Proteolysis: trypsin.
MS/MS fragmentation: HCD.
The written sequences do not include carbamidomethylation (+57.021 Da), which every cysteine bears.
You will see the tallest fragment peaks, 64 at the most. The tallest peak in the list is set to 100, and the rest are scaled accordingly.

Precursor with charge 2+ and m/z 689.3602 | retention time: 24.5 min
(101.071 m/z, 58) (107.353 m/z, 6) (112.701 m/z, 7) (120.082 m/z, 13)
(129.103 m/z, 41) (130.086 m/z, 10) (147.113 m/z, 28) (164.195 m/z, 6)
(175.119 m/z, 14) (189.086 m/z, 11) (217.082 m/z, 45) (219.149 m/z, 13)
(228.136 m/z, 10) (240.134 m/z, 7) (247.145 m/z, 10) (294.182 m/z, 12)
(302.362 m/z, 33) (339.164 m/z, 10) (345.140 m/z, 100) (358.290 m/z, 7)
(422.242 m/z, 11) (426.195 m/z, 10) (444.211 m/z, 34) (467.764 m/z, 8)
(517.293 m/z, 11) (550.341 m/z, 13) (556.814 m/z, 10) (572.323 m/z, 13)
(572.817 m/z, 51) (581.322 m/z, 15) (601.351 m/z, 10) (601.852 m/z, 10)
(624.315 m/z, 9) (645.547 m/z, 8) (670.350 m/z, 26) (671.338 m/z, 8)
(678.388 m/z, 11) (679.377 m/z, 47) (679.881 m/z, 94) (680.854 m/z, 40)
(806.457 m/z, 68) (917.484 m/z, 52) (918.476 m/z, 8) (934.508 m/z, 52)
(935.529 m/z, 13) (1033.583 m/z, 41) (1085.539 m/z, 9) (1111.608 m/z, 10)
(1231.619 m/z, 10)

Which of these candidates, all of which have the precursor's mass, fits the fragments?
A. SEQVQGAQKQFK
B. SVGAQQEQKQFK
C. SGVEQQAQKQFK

Result: A, SEQVQGAQKQFK.

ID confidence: 99%
Labelled peaks:
immonium Q	101.071
immonium F	120.082
y1-H2O	129.103
y1-NH3	130.086
y1	147.113
a2	189.086
b2	217.082
int(QV)	228.136
y2	294.182
b3	345.140
y3	422.242
b4-H2O	426.195
b4	444.211
y8++	467.764
y9++	517.293
y4	550.341
y10-NH3++	572.817
y10++	581.322
y5	678.388
precursor-NH3++	680.854
y7	806.457
y8-NH3	917.484
y8	934.508
y9	1033.583
b11	1231.619